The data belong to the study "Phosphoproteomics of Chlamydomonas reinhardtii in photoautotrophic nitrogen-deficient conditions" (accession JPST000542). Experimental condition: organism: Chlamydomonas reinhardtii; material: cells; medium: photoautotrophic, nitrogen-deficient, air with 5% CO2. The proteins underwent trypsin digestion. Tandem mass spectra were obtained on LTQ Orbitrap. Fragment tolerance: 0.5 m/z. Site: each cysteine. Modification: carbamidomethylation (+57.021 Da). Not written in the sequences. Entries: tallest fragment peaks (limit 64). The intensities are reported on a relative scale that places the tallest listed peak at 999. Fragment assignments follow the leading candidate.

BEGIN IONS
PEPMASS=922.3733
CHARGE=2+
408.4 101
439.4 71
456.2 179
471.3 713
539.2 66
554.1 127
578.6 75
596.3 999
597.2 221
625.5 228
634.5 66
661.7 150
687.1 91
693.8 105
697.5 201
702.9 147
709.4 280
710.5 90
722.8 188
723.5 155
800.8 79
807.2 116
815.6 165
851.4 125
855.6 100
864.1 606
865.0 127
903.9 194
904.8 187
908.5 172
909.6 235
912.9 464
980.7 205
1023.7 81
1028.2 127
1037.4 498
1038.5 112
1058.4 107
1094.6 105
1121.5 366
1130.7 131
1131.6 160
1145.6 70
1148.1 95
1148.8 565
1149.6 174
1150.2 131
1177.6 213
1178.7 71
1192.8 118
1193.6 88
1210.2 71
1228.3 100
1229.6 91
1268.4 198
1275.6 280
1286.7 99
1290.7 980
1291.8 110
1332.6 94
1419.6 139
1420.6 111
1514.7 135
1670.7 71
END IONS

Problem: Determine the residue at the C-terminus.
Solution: Residue: arginine (R).

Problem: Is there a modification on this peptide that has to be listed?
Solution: Yes, this peptide has phosphorylation on T4 and phosphorylation on T13.

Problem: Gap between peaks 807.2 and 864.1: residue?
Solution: Observed difference: 56.9. Matching residue: glycine (G). Residue mass: 57.0.

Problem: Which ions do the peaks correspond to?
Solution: {"456.2": "b(4)-H3PO4", "471.3": "y(5)", "554.1": "b(4)", "625.5": "y(7)-H3PO4", "634.5": "y(6)-H2O", "709.4": "b(7)-H3PO4", "710.5": "b(7)-H3PO4 iso1", "723.5": "y(7)", "807.2": "b(7)", "864.1": "b(8)", "865.0": "b(8) iso1", "908.5": "b(10)-H3PO4", "909.6": "y(9)", "912.9": "parent-H2O++", "980.7": "y(10)", "1023.7": "b(11)-H3PO4", "1037.4": "y(11)", "1094.6": "b(12)-H3PO4", "1121.5": "b(11)", "1192.8": "y(14)-H3PO4 or b(12)", "1275.6": "b(13)-H3PO4", "1290.7": "y(14)", "1291.8": "y(14) iso1", "1514.7": "b(16)-H3PO4"}

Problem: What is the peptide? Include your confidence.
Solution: WDAT(ph)PGVGAADAT(ph)PAAGR 99%

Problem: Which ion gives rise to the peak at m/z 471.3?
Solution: The annotation at m/z 471.3 is y(5), which stands for the last 5 residues (PAAGR), charge 1+.